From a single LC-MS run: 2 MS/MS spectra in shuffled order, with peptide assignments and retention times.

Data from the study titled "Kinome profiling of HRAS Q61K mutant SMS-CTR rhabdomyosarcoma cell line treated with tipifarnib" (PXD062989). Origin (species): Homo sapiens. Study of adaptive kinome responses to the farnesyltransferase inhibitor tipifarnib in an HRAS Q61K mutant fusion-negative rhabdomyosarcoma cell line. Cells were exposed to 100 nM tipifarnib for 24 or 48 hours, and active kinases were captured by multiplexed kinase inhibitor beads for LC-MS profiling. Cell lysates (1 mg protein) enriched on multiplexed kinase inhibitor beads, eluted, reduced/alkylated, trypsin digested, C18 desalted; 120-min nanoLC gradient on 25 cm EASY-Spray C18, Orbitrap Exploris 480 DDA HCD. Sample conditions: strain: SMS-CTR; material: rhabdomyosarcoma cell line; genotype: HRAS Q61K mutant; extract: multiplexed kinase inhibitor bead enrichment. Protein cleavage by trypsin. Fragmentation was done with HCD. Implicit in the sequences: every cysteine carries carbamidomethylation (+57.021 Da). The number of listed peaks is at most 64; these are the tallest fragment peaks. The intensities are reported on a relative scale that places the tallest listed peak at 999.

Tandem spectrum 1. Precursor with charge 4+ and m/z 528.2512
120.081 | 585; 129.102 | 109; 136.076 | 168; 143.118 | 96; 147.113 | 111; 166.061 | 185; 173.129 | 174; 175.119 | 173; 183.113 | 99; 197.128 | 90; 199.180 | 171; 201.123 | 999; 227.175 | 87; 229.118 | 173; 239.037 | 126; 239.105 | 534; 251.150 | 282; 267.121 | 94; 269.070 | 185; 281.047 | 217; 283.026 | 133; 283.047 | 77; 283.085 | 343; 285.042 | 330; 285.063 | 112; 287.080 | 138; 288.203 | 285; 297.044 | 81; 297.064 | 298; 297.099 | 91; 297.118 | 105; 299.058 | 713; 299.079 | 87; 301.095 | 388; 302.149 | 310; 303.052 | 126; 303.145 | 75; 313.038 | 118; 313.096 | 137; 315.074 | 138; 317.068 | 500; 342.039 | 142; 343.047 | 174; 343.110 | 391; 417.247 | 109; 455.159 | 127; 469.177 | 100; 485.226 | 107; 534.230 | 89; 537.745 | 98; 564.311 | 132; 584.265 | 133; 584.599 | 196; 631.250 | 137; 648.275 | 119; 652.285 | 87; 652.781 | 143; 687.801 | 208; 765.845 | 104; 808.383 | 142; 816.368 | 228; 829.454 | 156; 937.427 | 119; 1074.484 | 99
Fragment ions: y(1) (175.119); y(2) (288.203); y(3) (417.247); y(4) (564.311); y(6) (808.383); y(7) (937.427); y(8) (1074.484); y(8)²⁺ (537.745); y(10)²⁺ (652.285); y(11)²⁺ (687.801); y(13)²⁺ (765.845); y(14)²⁺ (816.368); b(2) (229.118); a(2) (201.123); imm F (120.081)
Candidates:
- DLIHTGVANDHEEDFELR (confident, 99%)
tR = 57.9 min

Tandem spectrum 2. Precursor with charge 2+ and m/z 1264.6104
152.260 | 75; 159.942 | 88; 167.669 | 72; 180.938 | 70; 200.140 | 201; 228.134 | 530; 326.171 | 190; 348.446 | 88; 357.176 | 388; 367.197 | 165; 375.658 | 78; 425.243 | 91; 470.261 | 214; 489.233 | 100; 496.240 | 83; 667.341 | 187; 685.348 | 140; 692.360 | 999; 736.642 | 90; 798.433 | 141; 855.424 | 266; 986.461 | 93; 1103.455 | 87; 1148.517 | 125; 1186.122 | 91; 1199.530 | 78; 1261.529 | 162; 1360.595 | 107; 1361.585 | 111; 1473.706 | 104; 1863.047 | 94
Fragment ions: y(3) (367.197); y(4) (496.240); y(6) (692.360); y(7) (855.424); y(8) (986.461); y(10) (1261.529); y(11) (1360.595); b(2) (228.134); b(3) (357.176); b(4) (470.261); b(6) (685.348); b(7) (798.433); b(6)-H2O (667.341); a(2) (200.140); internal PVE (326.171); internal YPVE (489.233)
Candidates:
- NLELSQIQEIVDCMYPVEYGK (confident, 99%)
tR = 120.5 min